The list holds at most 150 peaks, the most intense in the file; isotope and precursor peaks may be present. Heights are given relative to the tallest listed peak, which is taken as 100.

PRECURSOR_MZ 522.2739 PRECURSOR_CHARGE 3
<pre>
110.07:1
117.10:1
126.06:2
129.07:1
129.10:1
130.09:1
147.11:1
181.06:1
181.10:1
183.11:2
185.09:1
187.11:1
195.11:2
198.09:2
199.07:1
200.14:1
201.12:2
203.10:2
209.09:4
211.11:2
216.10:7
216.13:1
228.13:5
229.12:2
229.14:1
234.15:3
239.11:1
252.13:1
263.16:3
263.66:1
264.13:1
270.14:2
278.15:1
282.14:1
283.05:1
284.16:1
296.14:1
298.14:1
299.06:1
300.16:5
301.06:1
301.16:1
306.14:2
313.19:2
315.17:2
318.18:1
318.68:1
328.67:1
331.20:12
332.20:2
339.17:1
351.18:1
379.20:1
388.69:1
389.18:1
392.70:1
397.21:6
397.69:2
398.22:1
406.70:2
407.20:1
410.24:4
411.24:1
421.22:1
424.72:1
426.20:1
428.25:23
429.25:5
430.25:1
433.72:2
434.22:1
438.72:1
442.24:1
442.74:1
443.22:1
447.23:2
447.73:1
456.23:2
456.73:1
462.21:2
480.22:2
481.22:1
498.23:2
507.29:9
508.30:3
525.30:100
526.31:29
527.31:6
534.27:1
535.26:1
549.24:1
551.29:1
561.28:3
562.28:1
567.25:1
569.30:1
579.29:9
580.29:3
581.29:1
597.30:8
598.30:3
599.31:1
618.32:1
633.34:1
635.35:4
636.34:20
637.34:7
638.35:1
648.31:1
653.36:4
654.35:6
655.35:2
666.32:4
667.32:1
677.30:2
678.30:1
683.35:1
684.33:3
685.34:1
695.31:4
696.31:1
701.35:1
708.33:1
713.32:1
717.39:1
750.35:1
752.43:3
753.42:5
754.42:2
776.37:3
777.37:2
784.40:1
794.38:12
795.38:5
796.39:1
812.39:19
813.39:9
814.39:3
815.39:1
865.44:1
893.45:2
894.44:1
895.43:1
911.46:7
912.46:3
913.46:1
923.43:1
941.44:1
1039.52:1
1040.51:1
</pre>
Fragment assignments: 147.11 [y1]; 234.15 [y2]; 331.20 [y3]; 428.25 [y4]; 525.30 [y5]; 263.16 [y5++]; 653.36 [y6]; 752.43 [y7]; 296.14 [b3]; 498.23 [b5]; 597.30 [b6]; 684.33 [b7]; 812.39 [b8]; 406.70 [b8++]; 911.46 [b9]; 456.23 [b9++]; 1039.52 [b10]; 129.10 [y1-H2O]; 130.09 [y1-NH3]; 216.13 [y2-H2O]; 313.19 [y3-H2O]; 410.24 [y4-H2O]; 507.29 [y5-H2O]; 635.35 [y6-H2O]; 636.34 [y6-NH3]; 318.18 [y6-H2O++]; 480.22 [b5-H2O]; 579.29 [b6-H2O]; 666.32 [b7-H2O]; 794.38 [b8-H2O]; 397.69 [b8-H2O++]; 893.45 [b9-H2O]; 894.44 [b9-NH3]; 447.23 [b9-H2O++]; 569.30 [a6]; 784.40 [a8]; 183.11 [int(TV-H2O)]; 185.09 [int(PS)]; 187.11 [int(VS)]; 195.11 [int(PP)]; 198.09 [int(SQ-H2O)]; 200.14 [int(QV-CO)]; 201.12 [int(TV)]; 203.10 [int(TT)]; 216.10 [int(SQ)]; 228.13 [int(QV)]; 239.11 [int(TH)]; 264.13 [int(PPS-H2O)]; 282.14 [int(PPS)]; 315.17 [int(VSQ)]; 379.20 [int(PPPS)]; 443.22 [int(SQVQ)]; 110.07 [immonium H]; 229.14 [int(QV) isotope]; 263.66 [y5++ isotope]; 332.20 [y3 isotope]; 407.20 [b8++ isotope]; 411.24 [y4-H2O isotope]; 429.25 [y4 isotope]; 430.25 [y4 2nd isotope]; 447.73 [b9-H2O++ isotope]; 456.73 [b9++ isotope]; 481.22 [b5-H2O isotope]; 508.30 [y5-H2O isotope]; 526.31 [y5 isotope]; 527.31 [y5 2nd isotope]; 580.29 [b6-H2O isotope]; 581.29 [b6-H2O 2nd isotope]; 598.30 [b6 isotope]; 599.31 [b6 2nd isotope]; 637.34 [y6-NH3 isotope]; 638.35 [y6-NH3 2nd isotope]; 667.32 [b7-H2O isotope]; 685.34 [b7 isotope]; 795.38 [b8-H2O isotope]; 796.39 [b8-H2O 2nd isotope]; 813.39 [b8 isotope]; 814.39 [b8 2nd isotope]; 815.39 [b8 3rd isotope]; 895.43 [b9-NH3 isotope]; 912.46 [b9 isotope]; 913.46 [b9 2nd isotope]
Call: GTHTTVSQVQPPPSK via the M+1 peak (90%)
Mods: none | Intensity explained: 81% | Backbone bonds with an ion: 11 of 14 | Source protein: NCK-interacting protein with SH3 domain (NCKIPSD, Q9NZQ3) | Position in protein: 250-264 | Organism: Homo sapiens

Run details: organism=Homo sapiens. Digestion protease: trypsin. Fragment ions were generated by HCD.